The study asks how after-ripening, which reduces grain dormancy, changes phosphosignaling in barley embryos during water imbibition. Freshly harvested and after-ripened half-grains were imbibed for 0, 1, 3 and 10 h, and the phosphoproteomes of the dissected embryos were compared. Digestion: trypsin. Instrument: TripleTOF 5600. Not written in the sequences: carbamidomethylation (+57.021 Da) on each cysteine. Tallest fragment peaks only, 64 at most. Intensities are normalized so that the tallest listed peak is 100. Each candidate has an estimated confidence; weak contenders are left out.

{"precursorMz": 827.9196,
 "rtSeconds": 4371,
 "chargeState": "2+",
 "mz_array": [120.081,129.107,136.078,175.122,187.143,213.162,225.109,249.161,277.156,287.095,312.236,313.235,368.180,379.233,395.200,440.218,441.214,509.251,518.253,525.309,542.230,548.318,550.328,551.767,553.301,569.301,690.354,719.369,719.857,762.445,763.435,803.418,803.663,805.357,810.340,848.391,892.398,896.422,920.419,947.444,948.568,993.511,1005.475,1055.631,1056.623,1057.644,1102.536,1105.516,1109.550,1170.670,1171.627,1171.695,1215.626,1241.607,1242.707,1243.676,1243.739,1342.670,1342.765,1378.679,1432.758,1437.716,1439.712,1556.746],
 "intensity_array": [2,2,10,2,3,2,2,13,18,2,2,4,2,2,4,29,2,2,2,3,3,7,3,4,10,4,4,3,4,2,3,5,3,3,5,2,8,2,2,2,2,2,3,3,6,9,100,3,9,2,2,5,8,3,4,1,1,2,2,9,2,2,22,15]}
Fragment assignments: 175.12 is y1, 690.35 is y6, 805.36 is y7, 892.40 is y8, 1005.48 is y9, 1102.54 is y10, 551.77 is y10^2, 1215.63 is y11, 1378.68 is y12, 277.16 is b2, 440.22 is b3, 553.30 is b4, 763.44 is b6, 249.16 is a2, 525.31 is a4, 136.08 is Y immonium
Sequence: IYYLPLSDEEVSAR
Confidence: high
PTMs: none
Formula: C75H115N17O25
Mass error: -0.2 ppm
Bonds covered: 8 of 13
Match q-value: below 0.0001
Residues the ladder does not order: I1-Y2, E9-A13